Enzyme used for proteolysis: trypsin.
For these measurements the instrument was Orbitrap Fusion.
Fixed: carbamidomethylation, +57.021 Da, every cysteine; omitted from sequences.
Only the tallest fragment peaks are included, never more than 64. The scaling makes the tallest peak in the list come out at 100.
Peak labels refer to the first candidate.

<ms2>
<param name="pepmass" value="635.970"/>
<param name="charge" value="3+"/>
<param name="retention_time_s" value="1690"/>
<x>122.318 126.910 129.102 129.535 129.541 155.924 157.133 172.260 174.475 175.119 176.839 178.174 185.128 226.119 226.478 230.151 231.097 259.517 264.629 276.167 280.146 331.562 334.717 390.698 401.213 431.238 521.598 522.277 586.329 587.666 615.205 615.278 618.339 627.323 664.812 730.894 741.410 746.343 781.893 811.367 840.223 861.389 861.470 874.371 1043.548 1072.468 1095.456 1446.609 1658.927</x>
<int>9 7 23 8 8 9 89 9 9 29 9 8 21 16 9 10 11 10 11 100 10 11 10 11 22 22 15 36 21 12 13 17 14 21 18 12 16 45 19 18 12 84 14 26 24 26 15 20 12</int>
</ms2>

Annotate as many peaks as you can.
175.12 y1; 276.17 y2; 264.63 y4^2+; 627.32 y5; 615.28 y10^2+; 664.81 y11^2+; 746.34 y12^2+; 861.39 y14^2+; 185.13 b2; 157.13 a2; 231.10 internal-TE

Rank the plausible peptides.
1. AITEYVTDRDDVHDTR (0.99)